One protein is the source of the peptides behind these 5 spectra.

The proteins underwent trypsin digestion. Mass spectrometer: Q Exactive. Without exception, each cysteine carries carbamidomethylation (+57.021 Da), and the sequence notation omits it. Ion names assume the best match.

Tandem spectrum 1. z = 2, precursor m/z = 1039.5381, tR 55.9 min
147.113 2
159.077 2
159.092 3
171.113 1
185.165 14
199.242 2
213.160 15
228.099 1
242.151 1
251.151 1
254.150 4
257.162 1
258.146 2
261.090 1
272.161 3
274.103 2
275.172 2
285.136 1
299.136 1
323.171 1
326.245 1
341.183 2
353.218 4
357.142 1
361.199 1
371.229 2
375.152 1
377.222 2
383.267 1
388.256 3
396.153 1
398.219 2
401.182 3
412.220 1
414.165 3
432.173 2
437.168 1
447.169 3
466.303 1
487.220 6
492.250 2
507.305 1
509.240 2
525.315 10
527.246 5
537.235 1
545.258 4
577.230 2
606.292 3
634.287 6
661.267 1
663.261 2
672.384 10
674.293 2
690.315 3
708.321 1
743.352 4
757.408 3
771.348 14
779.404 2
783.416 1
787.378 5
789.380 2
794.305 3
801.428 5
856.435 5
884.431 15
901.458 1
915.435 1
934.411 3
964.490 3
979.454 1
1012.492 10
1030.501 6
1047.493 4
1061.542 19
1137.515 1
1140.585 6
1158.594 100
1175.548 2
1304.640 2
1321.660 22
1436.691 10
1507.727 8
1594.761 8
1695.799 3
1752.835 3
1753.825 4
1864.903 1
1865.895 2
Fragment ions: y1 (147.113), internal GT (159.077), internal LG (171.113), a2 (185.165), b2 (213.160), internal LQ (242.151), internal HL (251.151), internal LGT-H2O (254.150), y2-H2O (257.162), y2-NH3 (258.146), internal LGT (272.161), internal SAD (274.103), y2 (275.172), internal FH (285.136), b3 (326.245), y3-NH3 (371.229), internal TSAD (375.152), b4 (383.267), y3 (388.256), internal FHL (398.219), internal SADY (437.168), b5-H2O (466.303), internal PPYE (487.220), y4-H2O (507.305), y4 (525.315), internal PYEF (537.235), internal PPYEF (634.287), y5 (672.384), internal PYEFH (674.293), b8 (757.408), internal PPYEFH (771.348), y6-H2O (783.416), internal PYEFHL (787.378), y6 (801.428), y7 (964.490), y8 (1061.542), y9-H2O (1140.585), y9 (1158.594), y10-NH3 (1304.640), y10 (1321.660), y11 (1436.691), y12 (1507.727), y13 (1594.761), y14 (1695.799), y15 (1752.835), y15 13C (1753.825), y16 (1865.895)
Peptide: IVLGTSADYPPYEFHLQK, 0.99

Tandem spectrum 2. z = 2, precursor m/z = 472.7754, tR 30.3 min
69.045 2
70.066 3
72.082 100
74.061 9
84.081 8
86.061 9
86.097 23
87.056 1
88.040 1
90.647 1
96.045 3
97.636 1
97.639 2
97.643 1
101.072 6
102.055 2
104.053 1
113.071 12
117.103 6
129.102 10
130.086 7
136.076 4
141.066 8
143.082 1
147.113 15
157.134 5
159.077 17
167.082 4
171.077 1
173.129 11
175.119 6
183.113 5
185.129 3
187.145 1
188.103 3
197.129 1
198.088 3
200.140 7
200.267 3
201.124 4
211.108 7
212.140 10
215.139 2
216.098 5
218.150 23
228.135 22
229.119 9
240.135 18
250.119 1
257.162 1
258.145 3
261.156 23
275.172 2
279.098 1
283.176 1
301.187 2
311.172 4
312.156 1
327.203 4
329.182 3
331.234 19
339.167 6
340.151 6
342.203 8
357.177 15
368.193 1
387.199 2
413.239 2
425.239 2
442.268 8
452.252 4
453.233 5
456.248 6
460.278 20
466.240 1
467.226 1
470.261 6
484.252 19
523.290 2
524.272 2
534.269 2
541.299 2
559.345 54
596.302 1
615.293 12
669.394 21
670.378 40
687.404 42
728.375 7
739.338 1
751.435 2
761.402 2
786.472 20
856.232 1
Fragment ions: immonium V (72.082), immonium T (74.061), immonium K-NH3 (84.081), immonium L/I (86.097), immonium Q (101.072), immonium E (102.055), y1-H2O (129.102), y1-NH3 (130.086), b2-H2O (141.066), y1 (147.113), internal IA-CO (157.134), b2 (159.077), internal IA (185.129), y2-H2O (200.140), y2-NH3 (201.124), internal VE-H2O (211.108), y2 (218.150), internal VQ (228.135), internal VE (229.119), b3-H2O (240.135), b3 (258.145), internal VQV (327.203), y3 (331.234), internal QVE-H2O (339.167), internal VEI (342.203), internal QVE (357.177), b4-H2O (368.193), internal VEIA (413.239), y4-H2O (442.268), internal VQVE (456.248), y4 (460.278), internal QVEI (470.261), y5 (559.345), b6-H2O (596.302), y6-H2O (669.394), y6-NH3 (670.378), y6 (687.404), y7 (786.472)
Peptide: GTVQVEIAK, 0.99
Probably co-isolated: NTLMPPDR, charge 2, m/z 472.24; its peaks: y1 (175.119), b2 (216.098), b3 (329.182), y3 (387.199), y4 (484.252), y5 (615.293), y6 (728.375)

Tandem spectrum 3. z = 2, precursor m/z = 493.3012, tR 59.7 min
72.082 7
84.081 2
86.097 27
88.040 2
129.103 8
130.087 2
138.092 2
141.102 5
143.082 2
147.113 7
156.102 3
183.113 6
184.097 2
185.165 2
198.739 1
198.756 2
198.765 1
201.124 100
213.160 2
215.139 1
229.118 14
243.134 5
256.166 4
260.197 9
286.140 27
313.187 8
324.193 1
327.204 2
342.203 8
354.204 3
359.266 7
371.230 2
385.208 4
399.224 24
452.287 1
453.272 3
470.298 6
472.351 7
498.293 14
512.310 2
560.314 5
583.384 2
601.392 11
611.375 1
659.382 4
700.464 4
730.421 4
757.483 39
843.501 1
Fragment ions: immonium V (72.082), immonium K-NH3 (84.081), immonium L/I (86.097), a1 (88.040), y1-H2O (129.103), y1-NH3 (130.087), y1 (147.113), internal LV-CO (185.165), a2 (201.124), internal LV (213.160), internal EL-CO (215.139), b2 (229.118), internal EL (243.134), y2 (260.197), b3 (286.140), internal VEL-H2O (324.193), internal VEL (342.203), y3 (359.266), b4 (385.208), internal LGVE (399.224), y4 (472.351), y5-H2O (583.384), y5 (601.392), y6 (700.464), y7 (757.483)
Peptide: DLGVELVIK, 0.99

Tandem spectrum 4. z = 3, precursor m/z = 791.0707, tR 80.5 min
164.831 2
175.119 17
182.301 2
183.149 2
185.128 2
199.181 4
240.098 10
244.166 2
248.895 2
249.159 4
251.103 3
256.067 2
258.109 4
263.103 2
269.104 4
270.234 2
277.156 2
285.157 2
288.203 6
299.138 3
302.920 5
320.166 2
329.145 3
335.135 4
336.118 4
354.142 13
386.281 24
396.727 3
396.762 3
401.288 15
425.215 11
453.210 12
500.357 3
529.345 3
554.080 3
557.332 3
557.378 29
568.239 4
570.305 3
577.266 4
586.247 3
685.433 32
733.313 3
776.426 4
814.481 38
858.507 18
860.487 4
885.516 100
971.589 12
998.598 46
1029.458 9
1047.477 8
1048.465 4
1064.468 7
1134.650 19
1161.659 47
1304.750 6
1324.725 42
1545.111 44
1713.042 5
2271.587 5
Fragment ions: y1 (175.119), internal IA (185.128), b2-H2O (240.098), internal IY-CO (249.159), b2 (258.109), internal DF (263.103), internal IY (277.156), internal QGV (285.157), y2 (288.203), internal NVD (329.145), b3-H2O (354.142), y3 (401.288), b4-H2O (453.210), y4 (500.357), y5 (557.378), b5-H2O (568.239), b5 (586.247), y6 (685.433), b6 (733.313), y13 2+ (776.426), y7 (814.481), y8 (885.516), y9 (998.598), b9-H2O (1029.458), b9 (1047.477), y10 (1161.659), y11 (1324.725)
Peptide: EQNVDFSNIYYIAEQGVLIR, 0.99

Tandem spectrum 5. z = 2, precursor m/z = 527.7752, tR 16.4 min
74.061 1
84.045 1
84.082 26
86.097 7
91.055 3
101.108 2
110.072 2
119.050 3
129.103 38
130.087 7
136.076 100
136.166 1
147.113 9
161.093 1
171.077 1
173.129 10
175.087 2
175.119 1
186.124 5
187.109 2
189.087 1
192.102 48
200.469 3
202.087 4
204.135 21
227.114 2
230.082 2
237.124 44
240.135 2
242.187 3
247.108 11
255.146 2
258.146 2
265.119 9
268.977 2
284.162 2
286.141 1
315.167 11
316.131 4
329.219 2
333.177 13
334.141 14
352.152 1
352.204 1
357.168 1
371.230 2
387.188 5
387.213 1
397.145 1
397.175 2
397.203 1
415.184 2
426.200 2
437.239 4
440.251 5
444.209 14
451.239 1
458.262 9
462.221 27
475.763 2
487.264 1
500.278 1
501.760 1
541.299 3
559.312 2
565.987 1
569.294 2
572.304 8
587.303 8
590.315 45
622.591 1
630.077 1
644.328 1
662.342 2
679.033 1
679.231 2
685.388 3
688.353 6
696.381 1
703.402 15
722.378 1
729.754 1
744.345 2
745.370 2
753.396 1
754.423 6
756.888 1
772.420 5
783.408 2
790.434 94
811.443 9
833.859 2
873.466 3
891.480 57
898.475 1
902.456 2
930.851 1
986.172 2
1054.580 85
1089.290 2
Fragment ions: immonium T (74.061), immonium E-H2O (84.045), immonium K-NH3 (84.082), immonium L/I (86.097), immonium K (101.108), y1-H2O (129.103), y1-NH3 (130.087), immonium Y (136.076), y1 (147.113), internal TS-CO (161.093), internal TS-H2O (171.077), y2-H2O (186.124), y2-NH3 (187.109), internal TS (189.087), y2 (204.135), a2 (237.124), internal KE-H2O (240.135), internal IK (242.187), b2-H2O (247.108), internal KE (258.146), b2 (265.119), y3-H2O (315.167), internal SIK (329.219), y3 (333.177), b3-H2O (334.141), b3 (352.152), y6 2+ (352.204), internal IKE (371.230), internal KEE (387.188), y8-H2O 2+ (437.239), y4-H2O (444.209), internal SIKE (458.262), y4 (462.221), y5-H2O (572.304), y5 (590.315), y6-H2O (685.388), y6 (703.402), b6 (722.378), y7-H2O (772.420), y7 (790.434), y8-H2O (873.466), y8 (891.480)
Peptide: YTSIKEEGK, 0.99

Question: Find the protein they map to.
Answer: ABC transporter, substrate-binding protein, family 3 (FUT82_03680, A0A0B7GX12, Treponema phagedenis).

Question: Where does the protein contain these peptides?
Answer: YTSIKEEGK (29-37), IVLGTSADYPPYEFHLQK (38-55), DLGVELVIK (75-83), EQNVDFSNIYYIAEQGVLIR (113-132), GTVQVEIAK (156-164).

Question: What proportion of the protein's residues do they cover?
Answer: A total of 65 of 274 residues (24%).